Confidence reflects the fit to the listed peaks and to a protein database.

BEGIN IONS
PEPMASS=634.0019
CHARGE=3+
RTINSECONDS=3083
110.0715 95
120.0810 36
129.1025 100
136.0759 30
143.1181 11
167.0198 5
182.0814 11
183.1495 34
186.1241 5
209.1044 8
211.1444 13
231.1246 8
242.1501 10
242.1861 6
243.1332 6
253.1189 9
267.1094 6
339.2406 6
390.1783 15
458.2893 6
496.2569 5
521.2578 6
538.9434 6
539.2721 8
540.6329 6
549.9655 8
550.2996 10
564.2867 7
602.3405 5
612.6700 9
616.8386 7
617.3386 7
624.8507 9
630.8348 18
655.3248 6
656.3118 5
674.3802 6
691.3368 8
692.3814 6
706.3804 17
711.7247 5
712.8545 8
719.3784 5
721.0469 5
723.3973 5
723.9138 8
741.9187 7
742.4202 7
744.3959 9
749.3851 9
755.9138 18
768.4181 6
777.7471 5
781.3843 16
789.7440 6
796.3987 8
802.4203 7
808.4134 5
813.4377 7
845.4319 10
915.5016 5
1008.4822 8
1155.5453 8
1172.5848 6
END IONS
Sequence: PLKHLADRVAM(ox)YVHAY
Confidence: almost certain
Molecular formula: C87H134N24O22S | Theoretical neutral mass: 1898.9825 Da | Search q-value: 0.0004 | Source protein: Proteasome subunit alpha type-3 (PSMA3, P25788) | Residues: 108-123 | Observed mass: 1898.984 Da
Ion assignments: 110.0715 -> H immonium | 183.1495 -> a2 | 136.0759 -> Y immonium | 755.9138 -> b13²⁺ | 706.3804 -> b12²⁺ | 781.3843 -> y13²⁺ | 390.1783 -> y3 | 211.1444 -> b2 | 182.0814 -> y1 | 845.4319 -> y14²⁺ | 253.1189 -> y2 | 749.3851 -> y13-CH4SO²⁺ | 624.8507 -> b11²⁺ | 612.6700 -> prec-CH4SO³⁺ | 712.8545 -> y12²⁺ | 813.4377 -> y14-CH4SO²⁺ | 521.2578 -> y13³⁺ | 339.2406 -> b3 | 458.2893 -> b4-H2O | 656.3118 -> y11²⁺

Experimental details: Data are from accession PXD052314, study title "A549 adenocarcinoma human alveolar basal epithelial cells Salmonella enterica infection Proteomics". The study's record names Escherichia coli and Homo sapiens. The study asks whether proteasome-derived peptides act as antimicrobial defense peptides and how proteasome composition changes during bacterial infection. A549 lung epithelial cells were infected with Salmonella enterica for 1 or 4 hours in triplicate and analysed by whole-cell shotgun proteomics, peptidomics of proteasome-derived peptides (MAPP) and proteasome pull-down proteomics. Sample conditions: strain: A549; material: cells. No digest: the peptides were measured without adding a protease. Fragmentation: HCD; instrument: Orbitrap Exploris 480.